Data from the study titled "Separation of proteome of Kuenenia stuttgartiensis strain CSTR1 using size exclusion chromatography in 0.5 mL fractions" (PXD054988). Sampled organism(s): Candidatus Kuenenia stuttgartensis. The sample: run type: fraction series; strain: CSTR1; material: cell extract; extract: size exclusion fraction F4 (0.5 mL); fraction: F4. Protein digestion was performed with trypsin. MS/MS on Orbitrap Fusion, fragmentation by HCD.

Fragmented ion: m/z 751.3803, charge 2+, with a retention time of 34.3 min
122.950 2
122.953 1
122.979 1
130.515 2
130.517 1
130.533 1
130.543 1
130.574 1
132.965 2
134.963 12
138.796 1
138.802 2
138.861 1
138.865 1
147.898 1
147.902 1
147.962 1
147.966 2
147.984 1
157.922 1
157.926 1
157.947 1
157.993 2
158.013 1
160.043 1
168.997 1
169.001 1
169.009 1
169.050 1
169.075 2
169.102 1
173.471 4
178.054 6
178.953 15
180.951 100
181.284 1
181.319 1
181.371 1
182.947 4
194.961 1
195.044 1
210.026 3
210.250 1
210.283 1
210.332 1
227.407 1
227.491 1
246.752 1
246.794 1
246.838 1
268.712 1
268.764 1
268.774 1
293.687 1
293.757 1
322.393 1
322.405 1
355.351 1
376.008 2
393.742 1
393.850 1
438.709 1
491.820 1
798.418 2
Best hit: LQGEIWALEDQLS
Estimated confidence: low, 45%
Explained peaks:
b7 798.42